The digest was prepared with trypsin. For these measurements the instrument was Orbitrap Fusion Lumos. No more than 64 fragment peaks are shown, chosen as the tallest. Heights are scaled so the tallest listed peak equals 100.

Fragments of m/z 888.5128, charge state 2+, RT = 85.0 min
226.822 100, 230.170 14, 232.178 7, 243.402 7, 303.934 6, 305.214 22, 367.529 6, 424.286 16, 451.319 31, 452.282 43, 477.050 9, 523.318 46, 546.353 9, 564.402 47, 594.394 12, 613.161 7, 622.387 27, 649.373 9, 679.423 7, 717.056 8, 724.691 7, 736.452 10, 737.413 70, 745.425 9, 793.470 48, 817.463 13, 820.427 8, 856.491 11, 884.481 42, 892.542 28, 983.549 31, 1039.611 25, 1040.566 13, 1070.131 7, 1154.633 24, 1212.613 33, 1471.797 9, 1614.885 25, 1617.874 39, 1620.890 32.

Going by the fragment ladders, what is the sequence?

Precursor record: m/z 888.5128 | charge 2+ | neutral mass 1775.011 Da.

y series from the C-terminal end, starting value H2O + H+ (19.018):
y1 451.319: +432.301 = K(+304.21)
y2 564.402: +113.083 = L/I
y3 679.423: +115.021 = D
y4 736.452: +57.029 = G
y5 793.470: +57.018 = G
y6 892.542: +99.072 = V
y7 1039.611: +147.069 = F
y8 1154.633: +115.022 = D
The gap from the last y ion to the whole peptide (MH+) is 621.39, which corresponds to an unresolved gap

b series, reading in from the N-terminus, initial value a proton (1.007):
b1 452.282: +451.275 = F with the terminal +304.21
b2 523.318: +71.036 = A
b3 622.387: +99.069 = V
b4 737.413: +115.026 = D
b5 884.481: +147.068 = F
b6 983.549: +99.068 = V
b7 1040.566: +57.017 = G
b9 1212.613: +172.047 = a gap that fits D + G (order open)
Step from the final b ion to the whole peptide (MH+ - H2O): 545.39 = a gap that fits K(+304.21) + L/I (order open)

The matched sequence, (+304.21)-FAVDFVGGDLK(+304.21), has a theoretical mass of 1775.011 Da. The ladders do not distinguish L from I.

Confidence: 99%
Matched peaks: 451.319 = y1 +K(+304.21), 564.402 = y2 +L, 679.423 = y3 +D, 736.452 = y4 +G, 793.470 = y5 +G, 892.542 = y6 +V, 1039.611 = y7 +F, 1154.633 = y8 +D, 452.282 = b1 +(+304.21)-F, 523.318 = b2 +A, 622.387 = b3 +V, 737.413 = b4 +D, 884.481 = b5 +F, 983.549 = b6 +V, 1040.566 = b7 +G, 1212.613 = b9 +GD, 424.286 = a1, 594.394 = a3, 856.491 = a5, 305.214 = intact tag